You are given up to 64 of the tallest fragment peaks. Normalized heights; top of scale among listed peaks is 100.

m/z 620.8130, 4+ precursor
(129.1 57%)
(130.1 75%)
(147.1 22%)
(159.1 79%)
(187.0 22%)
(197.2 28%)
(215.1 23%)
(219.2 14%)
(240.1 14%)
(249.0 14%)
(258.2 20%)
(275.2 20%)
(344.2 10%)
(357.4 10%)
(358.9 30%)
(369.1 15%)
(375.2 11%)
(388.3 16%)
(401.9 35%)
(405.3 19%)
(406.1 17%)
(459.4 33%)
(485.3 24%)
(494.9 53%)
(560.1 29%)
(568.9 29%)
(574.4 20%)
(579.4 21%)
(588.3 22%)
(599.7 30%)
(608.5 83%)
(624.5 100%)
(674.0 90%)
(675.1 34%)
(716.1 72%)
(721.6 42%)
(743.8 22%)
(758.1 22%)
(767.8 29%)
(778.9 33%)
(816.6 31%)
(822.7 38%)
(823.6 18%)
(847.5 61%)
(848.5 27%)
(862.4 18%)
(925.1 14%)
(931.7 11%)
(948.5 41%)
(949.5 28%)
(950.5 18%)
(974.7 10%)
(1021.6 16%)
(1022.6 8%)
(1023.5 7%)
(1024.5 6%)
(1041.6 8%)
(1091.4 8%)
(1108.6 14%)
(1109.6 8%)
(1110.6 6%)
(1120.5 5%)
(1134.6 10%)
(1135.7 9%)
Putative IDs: {"KEQVPAGHSQGQVWTGDTWIQK": 0.99}
Molecular formula: C110H166N32O34
Mass error: -0.6 ppm
Backbone bonds with an ion: 9 of 21
From protein: Inactive tyrosine-protein kinase PRAG1 (Prag1, Q571I4)
Species: Mus musculus
Observed mass: 2479.223 Da
Residues the ladder does not order: K1-E2, Q3-V4, P5-Q12, T15-T18
Peak assignments:
m/z 624.5: b12²⁺
m/z 674.0: b13²⁺
m/z 159.1: imm. W
m/z 847.5: y7 or b8
m/z 129.1: y1-H2O
m/z 948.5: y8
m/z 949.5: y8 M+1
m/z 485.3: b4
m/z 147.1: y1
m/z 758.1: b14-H2O²⁺
m/z 275.2: y2
m/z 258.2: b2
m/z 574.4: y4
m/z 388.3: y3
m/z 369.1: b3-NH3
m/z 240.1: b2-H2O
m/z 1134.6: y9
m/z 1135.7: y9 M+1

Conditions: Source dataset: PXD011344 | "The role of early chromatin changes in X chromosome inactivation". Organism: Mus musculus. The enzyme used for digestion was trypsin. Mass spectrometer Orbitrap Fusion, fragmentation HCD. Fragment masses are of low resolution, good to about 0.5 m/z.